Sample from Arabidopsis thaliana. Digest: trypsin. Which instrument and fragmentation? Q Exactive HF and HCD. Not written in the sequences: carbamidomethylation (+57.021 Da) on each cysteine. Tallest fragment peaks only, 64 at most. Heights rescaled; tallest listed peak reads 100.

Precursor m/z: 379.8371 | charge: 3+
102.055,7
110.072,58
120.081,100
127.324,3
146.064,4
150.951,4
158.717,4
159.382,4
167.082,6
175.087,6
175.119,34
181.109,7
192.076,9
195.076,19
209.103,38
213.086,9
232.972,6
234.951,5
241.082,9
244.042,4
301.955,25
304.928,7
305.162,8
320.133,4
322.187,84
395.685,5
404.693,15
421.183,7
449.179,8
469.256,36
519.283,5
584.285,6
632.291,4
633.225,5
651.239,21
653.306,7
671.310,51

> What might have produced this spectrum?
EEAHSDFFR (confidence 0.99)

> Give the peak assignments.
immonium F (120.081) | y2 (322.187) | immonium H (110.072) | y5 (671.310) | int. AH (209.103) | y3 (469.256) | y1 (175.119) | b6-H2O (651.239) | y6^2+ (404.693) | b2-H2O (241.082) | y2-NH3 (305.162) | b4-H2O (449.179) | int. AH-CO (181.109) | y5-H2O (653.306) | a1 (102.055) | y4 (584.285) | y6-H2O^2+ (395.685)

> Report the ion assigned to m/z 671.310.
m/z 671.310 is y5: the last 5 residues (SDFFR), charge 1+.